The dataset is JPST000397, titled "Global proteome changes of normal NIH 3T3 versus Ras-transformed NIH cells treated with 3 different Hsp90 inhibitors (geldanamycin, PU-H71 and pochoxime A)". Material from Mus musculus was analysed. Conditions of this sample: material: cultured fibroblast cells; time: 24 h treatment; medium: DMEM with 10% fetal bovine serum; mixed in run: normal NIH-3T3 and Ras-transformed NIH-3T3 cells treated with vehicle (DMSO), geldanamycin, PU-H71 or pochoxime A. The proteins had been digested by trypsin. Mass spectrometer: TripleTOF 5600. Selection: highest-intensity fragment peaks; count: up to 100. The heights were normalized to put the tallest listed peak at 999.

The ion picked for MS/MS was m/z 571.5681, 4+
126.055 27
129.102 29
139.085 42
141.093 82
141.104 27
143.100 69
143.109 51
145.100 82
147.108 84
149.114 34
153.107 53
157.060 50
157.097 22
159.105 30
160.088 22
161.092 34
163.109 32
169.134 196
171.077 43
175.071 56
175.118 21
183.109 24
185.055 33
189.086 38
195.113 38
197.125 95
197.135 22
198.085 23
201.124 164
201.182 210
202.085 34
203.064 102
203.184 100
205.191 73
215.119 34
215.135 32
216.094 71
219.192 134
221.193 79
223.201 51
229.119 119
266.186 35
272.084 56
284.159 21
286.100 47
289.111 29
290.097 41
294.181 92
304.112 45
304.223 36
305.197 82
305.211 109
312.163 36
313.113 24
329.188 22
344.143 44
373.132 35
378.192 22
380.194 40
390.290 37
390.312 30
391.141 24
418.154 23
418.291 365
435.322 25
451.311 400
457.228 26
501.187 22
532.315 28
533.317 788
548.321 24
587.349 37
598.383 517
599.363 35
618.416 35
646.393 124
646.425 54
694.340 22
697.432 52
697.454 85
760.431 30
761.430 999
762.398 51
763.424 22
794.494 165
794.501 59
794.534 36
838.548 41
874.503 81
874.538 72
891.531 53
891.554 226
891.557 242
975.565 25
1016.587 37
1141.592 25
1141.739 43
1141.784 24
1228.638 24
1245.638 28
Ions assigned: y1 +K[iTRAQ8plex] 451.311, y2 +F 598.383, y3 +V 697.454, y4 +P 794.501, y5 +P 891.557, b1 +[iTRAQ8plex]-L 418.291, b2 +D 533.317, b3 +L 646.393, b4 +D 761.430, b5 +L 874.503, b6 +T 975.565, y5-NH3 874.538, a3 618.416, internal-TS-CO 161.092, internal-TS-H2O 171.077, internal-SD-CO 175.071, internal-SD-H2O 185.055, internal-TS 189.086, internal-PP 195.113, internal-SQ-H2O 198.085, internal-SD 203.064, internal-LT 215.135, internal-SQ 216.094, internal-SDS-H2O 272.084, internal-TSD-H2O 286.100, internal-SDS 290.097, internal-PPV 294.181, internal-TSD 304.112, internal-DLD 344.143, internal-TSDS 391.141, internal-SDSQ 418.154, internal-DLDL 457.228, intact tag 305.211
Putative peptide: [iTRAQ8plex]-LDLDLTSDSQPPVFK[iTRAQ8plex] 0.99
Molecular formula: C89[13C]14H167N23[15N]2O32
Calculated mass: 2282.2619 Da
Mass error: -8.2 ppm
Explained intensity: 57%
Backbone bonds with an ion: 11 of 14
Source protein: Transcription intermediary factor 1-beta (Trim28, Q62318)
Organism: Mus musculus